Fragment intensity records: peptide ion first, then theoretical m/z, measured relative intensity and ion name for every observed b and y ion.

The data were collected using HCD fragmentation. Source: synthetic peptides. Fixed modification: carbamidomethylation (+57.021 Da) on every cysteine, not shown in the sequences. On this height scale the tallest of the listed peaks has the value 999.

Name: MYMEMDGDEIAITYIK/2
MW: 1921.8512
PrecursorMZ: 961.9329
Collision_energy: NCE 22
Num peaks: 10
260.197 599 y2
295.111 599 b2
423.260 400 y3
524.308 999 y4
555.194 599 b4
708.429 400 y6
814.881 599 y14++
1122.604 599 y10
1237.631 599 y11
1368.672 400 y12

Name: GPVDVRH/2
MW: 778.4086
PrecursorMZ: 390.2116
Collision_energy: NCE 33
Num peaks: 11
155.081 809 b2
156.077 599 y1
254.150 30 b3
312.178 60 y2
313.174 30 y5++
361.701 130 y6++
369.177 30 b4
411.246 999 y3
526.273 789 y4
624.346 40 b6
625.342 549 y5

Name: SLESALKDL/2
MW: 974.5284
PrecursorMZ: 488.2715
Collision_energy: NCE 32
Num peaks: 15
132.102 100 y1
201.123 999 b2
247.129 100 y2
280.176 20 y5++
330.166 140 b3
375.224 889 y3
417.198 20 b4
488.235 30 b5
488.308 350 y4
559.345 180 y5
601.319 10 b6
646.377 470 y6
729.414 20 b7
775.420 539 y7
844.441 70 b8

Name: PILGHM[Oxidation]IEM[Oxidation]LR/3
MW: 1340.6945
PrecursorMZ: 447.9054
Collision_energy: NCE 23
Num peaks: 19
175.119 20 y1
211.144 250 b2
259.658 100 b5++
288.203 10 y2
324.228 20 b3
333.176 210 b6++
389.718 50 b7++
412.704 100 y6++
435.238 40 y3
454.239 30 b8++
481.233 160 y7++
509.744 190 y8++
518.309 70 b5
527.757 10 b9++
564.281 110 y4
566.286 999 y9++
622.828 330 y10++
677.365 90 y5
824.400 30 y6

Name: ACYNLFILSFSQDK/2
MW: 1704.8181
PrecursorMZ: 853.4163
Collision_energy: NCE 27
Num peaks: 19
147.113 70 y1
232.075 659 b2
262.140 80 y2
390.198 50 y3
395.138 80 b3
477.230 240 y4
509.181 190 b4
622.265 250 b5
624.299 210 y5
711.331 619 y6
769.334 50 b6
824.415 679 y7
882.418 80 b7
937.499 629 y8
995.502 50 b8
1084.567 999 y9
1197.651 230 y10
1311.694 260 y11
1474.758 290 y12

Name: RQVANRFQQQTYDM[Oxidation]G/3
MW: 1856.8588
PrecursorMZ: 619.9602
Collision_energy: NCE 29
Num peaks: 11
223.075 160 y2
338.102 90 y3
363.212 20 b6++
436.746 20 b7++
500.775 110 b8++
501.165 20 y4
564.805 140 b9++
628.834 270 b10++
679.358 380 b11++
760.889 360 b12++
818.403 999 b13++

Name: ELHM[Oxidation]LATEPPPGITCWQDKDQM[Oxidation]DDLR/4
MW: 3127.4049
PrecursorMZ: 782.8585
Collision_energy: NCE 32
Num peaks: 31
175.119 220 y1
288.203 999 y2
380.193 160 b3
403.230 140 y3
406.702 30 b7++
518.257 50 y4
518.740 30 y8++
519.750 80 b9++
527.228 170 b4
568.276 30 b10++
640.312 260 b5
665.292 270 y5
697.647 659 y17+++
711.349 370 b6
729.998 509 y18+++
733.322 40 y11++
793.351 90 y6
812.397 140 b7
863.862 150 y13++
908.378 120 y7
925.434 70 b16++
941.440 430 b8
948.914 110 y15++
989.464 70 b17++
997.441 799 y16++
1038.492 100 b9
1045.967 460 y17++
1046.977 310 b18++
1094.494 100 y18++
1151.500 60 y9
1465.638 50 y11